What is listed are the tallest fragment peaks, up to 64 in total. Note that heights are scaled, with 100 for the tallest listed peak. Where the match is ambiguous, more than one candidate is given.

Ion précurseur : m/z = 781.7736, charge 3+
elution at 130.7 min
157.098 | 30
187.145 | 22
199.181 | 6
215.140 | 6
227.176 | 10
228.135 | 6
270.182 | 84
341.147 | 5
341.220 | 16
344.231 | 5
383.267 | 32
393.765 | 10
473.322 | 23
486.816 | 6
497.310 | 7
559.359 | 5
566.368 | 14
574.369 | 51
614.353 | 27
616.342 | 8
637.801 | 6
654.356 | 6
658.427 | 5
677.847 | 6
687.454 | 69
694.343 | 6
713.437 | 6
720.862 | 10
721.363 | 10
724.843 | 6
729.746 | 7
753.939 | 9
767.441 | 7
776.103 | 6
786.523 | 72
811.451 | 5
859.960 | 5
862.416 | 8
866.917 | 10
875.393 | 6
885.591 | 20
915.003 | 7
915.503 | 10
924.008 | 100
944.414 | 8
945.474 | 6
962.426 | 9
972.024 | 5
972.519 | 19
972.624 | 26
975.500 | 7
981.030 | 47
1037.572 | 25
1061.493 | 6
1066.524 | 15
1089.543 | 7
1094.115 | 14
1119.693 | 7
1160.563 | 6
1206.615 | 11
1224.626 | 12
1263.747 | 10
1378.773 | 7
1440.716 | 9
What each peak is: {"473.32": "y4", "574.37": "y5 +T", "687.45": "y6 +I", "344.23": "y6^2", "786.52": "y7 +V", "393.77": "y7^2", "885.59": "y8 +V", "972.62": "y9 +S", "486.82": "y9^2", "1119.69": "y10 +F", "1263.75": "y12 +GS", "1378.77": "y13 +D", "753.94": "y14^2 +K", "811.45": "y15^2 +D", "924.01": "y17^2 +PQ", "981.03": "y18^2 +N", "654.36": "y18^3", "1037.57": "y19^2 +L", "1094.12": "y20^2 +L", "729.75": "y20^3", "157.10": "b1 +[Carbamyl]-I", "270.18": "b2 +L", "383.27": "b3 +L", "497.31": "b4 +N", "1224.63": "b11", "915.00": "y17-18^2", "915.50": "y17-17^2", "972.02": "y18-18^2", "972.52": "y18-17^2", "1206.62": "b11-18", "1440.72": "b13-18", "720.86": "b13-18^2", "776.10": "p-17^3", "187.15": "int. IT-28", "199.18": "int. LL-28", "215.14": "int. IT", "227.18": "int. LL", "228.14": "int. LN", "341.15": "int. PQD", "341.22": "int. LLN", "721.36": "b13-18^2 13C"}
Leading candidate: [Carbamyl]-ILLNPQDKDGSFSVVITGLRK (confidence 85%)
Formula: C104H175N29O32
Precursor error: +1.4 ppm
Bond coverage: 15 of 20
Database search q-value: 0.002
Protein match: Polymeric immunoglobulin receptor (PIGR, P01833)
Species: Homo sapiens
Residues whose order the peaks leave open: P5-Q6, G10-S11, G18-K21

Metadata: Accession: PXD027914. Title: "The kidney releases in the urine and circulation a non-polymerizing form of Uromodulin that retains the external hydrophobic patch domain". The biological material was derived from Homo sapiens. Sample conditions: method: Orbitrap Fusion Lumos, trypsin digest, EThcD. Enzyme used for proteolysis: trypsin. Fragmentation = HCD.